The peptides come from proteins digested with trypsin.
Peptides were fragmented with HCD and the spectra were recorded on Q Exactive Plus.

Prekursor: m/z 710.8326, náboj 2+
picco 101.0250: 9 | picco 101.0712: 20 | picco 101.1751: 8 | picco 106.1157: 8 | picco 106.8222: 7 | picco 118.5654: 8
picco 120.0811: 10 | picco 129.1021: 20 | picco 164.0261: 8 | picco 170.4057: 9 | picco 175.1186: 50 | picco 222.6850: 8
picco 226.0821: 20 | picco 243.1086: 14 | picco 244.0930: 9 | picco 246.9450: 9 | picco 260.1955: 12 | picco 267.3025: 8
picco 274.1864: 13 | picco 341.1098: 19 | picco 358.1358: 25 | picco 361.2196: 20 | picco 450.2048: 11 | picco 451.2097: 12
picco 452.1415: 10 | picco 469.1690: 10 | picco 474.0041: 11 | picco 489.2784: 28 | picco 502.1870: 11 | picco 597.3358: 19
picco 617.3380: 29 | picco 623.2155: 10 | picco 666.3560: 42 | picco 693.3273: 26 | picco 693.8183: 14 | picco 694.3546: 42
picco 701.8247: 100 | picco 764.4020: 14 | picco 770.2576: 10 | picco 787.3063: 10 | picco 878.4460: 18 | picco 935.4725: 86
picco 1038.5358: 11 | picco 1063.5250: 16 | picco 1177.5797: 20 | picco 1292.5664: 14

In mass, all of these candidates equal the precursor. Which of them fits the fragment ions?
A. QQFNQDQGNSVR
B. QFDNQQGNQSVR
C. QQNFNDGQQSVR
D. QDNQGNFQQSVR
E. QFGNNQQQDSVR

D
b and y ions with a match: 3 for A, 4 for B, 5 for C, 12 for D and 3 for E.

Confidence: 99%
Assignments: a1+ = 101.0712, F immonium = 120.0811, y1+ = 175.1186, b2-H2O+ = 226.0821, internal-NQ = 243.1086, b2+ = 244.0930, y2+ = 274.1864, b3-NH3+ = 341.1098, b3+ = 358.1358, y3+ = 361.2196, b4-NH3+ = 469.1690, y4+ = 489.2784, y5+ = 617.3380, precursor-H2O++ = 701.8247, y6+ = 764.4020, b7-NH3+ = 787.3063, y7+ = 878.4460, y8+ = 935.4725, y9+ = 1063.5250, y10+ = 1177.5797